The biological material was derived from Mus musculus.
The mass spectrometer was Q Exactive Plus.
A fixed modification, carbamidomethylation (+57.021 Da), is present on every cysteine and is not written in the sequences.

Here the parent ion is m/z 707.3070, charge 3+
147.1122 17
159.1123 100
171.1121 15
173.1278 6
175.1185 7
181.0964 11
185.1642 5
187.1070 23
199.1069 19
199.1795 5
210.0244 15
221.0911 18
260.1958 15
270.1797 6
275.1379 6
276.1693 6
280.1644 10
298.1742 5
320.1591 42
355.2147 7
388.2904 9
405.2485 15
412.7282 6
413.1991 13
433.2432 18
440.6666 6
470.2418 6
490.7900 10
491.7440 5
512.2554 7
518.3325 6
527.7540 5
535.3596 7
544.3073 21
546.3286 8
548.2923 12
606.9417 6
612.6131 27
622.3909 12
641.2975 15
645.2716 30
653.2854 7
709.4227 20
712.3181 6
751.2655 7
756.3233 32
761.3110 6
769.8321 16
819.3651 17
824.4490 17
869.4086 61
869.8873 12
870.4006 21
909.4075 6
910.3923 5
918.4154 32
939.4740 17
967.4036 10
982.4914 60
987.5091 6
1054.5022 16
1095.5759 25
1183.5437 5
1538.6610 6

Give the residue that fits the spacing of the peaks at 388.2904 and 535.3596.
The gap is 147.0692, which matches phenylalanine (F), residue mass 147.0684.

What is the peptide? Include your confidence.
  SVPTVDS[Phospho]GNEDDDSSFKIK, 0.99

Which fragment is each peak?
147.1122 y1, 260.1958 y2, 388.2904 y3, 535.3596 y4, 622.3909 y5, 709.4227 y6, 355.2147 y6++, 824.4490 y7, 412.7282 y7++, 939.4740 y8, 470.2418 y8++, 1054.5022 y9, 527.7540 y9++, 1183.5437 y10, 761.3110 y13++, 967.4036 y17++, 645.2716 y17+++, 187.1070 b2, 518.3325 y4-NH3, 712.3181 y13-H3PO4++, 1538.6610 y14-H3PO4, 769.8321 y14-H3PO4++, 819.3651 y15-H3PO4++, 869.8873 y16-H3PO4++, 918.4154 y17-H3PO4++, 159.1123 a2, 171.1121 int. PT-CO, 181.0964 int. PT-H2O, 199.1069 int. PT, 276.1693 int. FK, 280.1644 int. VPT-H2O, 298.1742 int. VPT, 413.1991 int. PTVD, 870.4006 y16-H3PO4++ isotope